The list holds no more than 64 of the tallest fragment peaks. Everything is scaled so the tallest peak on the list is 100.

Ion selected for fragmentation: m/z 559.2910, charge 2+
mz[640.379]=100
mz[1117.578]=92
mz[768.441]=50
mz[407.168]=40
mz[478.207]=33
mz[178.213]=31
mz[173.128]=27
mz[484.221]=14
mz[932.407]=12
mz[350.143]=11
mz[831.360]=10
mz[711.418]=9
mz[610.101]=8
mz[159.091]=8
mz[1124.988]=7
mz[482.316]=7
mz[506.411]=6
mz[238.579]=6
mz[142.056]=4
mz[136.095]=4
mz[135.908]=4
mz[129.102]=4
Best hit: [Gln->pyro-Glu]-QTHGAPAPVTR (confidence 0.90)
Calculated mass: 1116.5676 Da
Precursor error: -0.1 ppm
Bonds covered: 3 of 10
Residues the ladder does not order: Q1-H3, P6-R11
Matched peaks:
mz[640.379]=100 [y6]
mz[1117.578]=92 [p]
mz[768.441]=50 [y8]
mz[407.168]=40 [b4]
mz[478.207]=33 [b5]
mz[178.213]=31 [?]
mz[173.128]=27 [?]
mz[484.221]=14 [?]
mz[932.407]=12 [?]
mz[350.143]=11 [b3]
mz[831.360]=10 [?]
mz[711.418]=9 [y7]
mz[610.101]=8 [?]
mz[159.091]=8 [?]
mz[1124.988]=7 [?]
mz[482.316]=7 [?]
mz[506.411]=6 [?]
mz[238.579]=6 [?]
mz[142.056]=4 [?]
mz[136.095]=4 [?]
mz[135.908]=4 [?]
mz[129.102]=4 [?]

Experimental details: Species in the dataset: Spodoptera frugiperda and Trichoplusia ni. Sample conditions: strain: High Five; material: cells; extract: tryptic peptides, high pH reversed-phase prefractionated; method: MaxQuant Andromeda peak list, HCD FTMS. Protease used: trypsin. Fragment peaks have been charge-reduced to 1+ wherever their charge could be determined.